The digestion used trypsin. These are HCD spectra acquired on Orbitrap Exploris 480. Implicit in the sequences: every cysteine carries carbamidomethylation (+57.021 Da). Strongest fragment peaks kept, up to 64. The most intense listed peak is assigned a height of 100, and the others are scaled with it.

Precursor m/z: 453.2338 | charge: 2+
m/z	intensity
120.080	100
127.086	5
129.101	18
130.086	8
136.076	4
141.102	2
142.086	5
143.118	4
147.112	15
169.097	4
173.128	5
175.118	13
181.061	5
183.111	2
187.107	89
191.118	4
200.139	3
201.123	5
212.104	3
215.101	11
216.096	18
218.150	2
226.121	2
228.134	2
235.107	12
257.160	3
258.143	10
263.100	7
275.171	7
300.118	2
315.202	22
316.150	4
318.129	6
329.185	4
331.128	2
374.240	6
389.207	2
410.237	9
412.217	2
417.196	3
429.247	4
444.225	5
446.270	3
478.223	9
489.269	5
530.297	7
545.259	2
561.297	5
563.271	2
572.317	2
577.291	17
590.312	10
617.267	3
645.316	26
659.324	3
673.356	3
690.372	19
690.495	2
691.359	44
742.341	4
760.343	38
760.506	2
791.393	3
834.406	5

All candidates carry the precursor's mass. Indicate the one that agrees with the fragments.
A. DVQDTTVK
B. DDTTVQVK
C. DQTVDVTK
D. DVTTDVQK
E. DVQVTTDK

DVTTDVQK, listed as D. Compare the matched b and y ions: 3 for A, 2 for B, 1 for C, 9 for D and 3 for E.

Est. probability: 99%
Assignments:
| m/z | ion |
|---|---|
| 129.101 | y1-H2O |
| 130.086 | y1-NH3 |
| 147.112 | y1 |
| 187.107 | a2 |
| 215.101 | b2 |
| 257.160 | y2-H2O |
| 258.143 | y2-NH3 |
| 275.171 | y2 |
| 300.118 | internal TTD-H2O |
| 316.150 | b3 |
| 318.129 | internal TTD |
| 374.240 | y3 |
| 417.196 | b4 |
| 444.225 | prec-H2O²⁺ |
| 489.269 | y4 |
| 590.312 | y5 |
| 691.359 | y6 |